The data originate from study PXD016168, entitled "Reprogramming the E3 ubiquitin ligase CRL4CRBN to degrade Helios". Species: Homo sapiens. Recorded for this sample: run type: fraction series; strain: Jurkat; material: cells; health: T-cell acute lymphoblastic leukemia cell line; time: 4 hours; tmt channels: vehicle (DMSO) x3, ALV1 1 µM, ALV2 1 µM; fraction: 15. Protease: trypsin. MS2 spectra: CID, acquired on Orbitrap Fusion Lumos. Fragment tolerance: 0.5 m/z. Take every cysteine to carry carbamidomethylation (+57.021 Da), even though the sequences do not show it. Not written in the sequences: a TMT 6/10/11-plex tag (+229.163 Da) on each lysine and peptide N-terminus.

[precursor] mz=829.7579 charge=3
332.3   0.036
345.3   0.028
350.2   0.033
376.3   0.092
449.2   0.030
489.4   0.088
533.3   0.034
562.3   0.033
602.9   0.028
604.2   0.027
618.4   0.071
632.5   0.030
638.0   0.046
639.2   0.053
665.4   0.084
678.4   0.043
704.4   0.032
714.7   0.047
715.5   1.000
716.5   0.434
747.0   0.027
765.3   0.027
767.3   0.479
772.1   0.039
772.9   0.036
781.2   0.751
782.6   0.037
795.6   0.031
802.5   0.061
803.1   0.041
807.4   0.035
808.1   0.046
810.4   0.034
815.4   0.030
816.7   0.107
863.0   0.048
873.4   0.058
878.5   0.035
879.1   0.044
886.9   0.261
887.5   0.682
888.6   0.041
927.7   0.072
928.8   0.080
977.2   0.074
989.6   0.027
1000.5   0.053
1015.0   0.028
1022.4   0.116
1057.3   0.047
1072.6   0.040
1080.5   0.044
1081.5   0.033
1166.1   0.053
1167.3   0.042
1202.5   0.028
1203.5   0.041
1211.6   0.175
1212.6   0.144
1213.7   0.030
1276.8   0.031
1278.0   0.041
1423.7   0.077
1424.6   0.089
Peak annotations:
345.3 → b1
376.3 → y1
489.4 → y2
618.4 → y3
678.4 → b3
715.5 → y4
716.5 → y4+i
781.2 → b10(2+)
886.9 → b12(2+)
927.7 → y6
1080.5 → b6
1081.5 → b6+i
1211.6 → b7
1212.6 → b7+i
1276.8 → y9
1423.7 → b9
Peptide: DFWNQCMPDHVIPEIK - confident
Modified residues: only the fixed ones; Molecular formula: C107[13C]8H173N25[15N]2O30S2; Precursor mass error: +1.1 ppm; Matched intensity: 51%; Cleavages seen: 10 of 15; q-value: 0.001; From protein: Probable ATP-dependent RNA helicase DHX40 (DHX40, Q8IX18); Measured neutral mass: 2486.252 Da